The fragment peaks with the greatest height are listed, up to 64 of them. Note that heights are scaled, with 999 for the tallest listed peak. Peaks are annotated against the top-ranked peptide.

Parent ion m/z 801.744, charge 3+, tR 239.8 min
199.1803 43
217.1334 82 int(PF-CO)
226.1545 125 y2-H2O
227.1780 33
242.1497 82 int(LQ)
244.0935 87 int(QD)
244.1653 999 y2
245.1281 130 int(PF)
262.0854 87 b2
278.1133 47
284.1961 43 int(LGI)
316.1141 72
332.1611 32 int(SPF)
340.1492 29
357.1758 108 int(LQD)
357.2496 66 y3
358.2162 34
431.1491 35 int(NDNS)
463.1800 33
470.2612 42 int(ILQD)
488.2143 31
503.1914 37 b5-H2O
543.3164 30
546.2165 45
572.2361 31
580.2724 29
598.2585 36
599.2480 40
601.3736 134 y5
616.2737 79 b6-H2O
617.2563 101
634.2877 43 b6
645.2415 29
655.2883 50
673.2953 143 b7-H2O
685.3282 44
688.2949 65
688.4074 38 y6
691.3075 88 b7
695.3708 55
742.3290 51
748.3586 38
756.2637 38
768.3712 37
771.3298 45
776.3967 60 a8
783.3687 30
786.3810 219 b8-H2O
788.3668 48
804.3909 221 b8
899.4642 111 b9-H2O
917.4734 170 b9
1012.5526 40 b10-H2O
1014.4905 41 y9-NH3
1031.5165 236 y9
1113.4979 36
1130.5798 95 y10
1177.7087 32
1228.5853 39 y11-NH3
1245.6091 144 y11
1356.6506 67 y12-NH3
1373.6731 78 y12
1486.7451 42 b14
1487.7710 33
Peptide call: TC[Carbamidomethyl]TGTLGIILQDVNDNSPFIPK [99%]
Modifications: carbamidomethylation on C2 | Chemical formula: C105H171N27O35S | Share of listed intensity explained: 76% | Bond coverage: 14 of 21 | Source protein: Desmocollin-2 (DSC2, Q02487) | Species: Homo sapiens | Residues the ladder does not order: T1-C2, T3-L6, D15-N16, P18-F19, P21-K22

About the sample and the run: The sample analysed here came from Homo sapiens. Experimental condition: material: high-grade serous ovarian tumour tissue; clinical group: high-grade serous ovarian cancer. The enzyme used for digestion was trypsin. Ion dissociation was performed by HCD.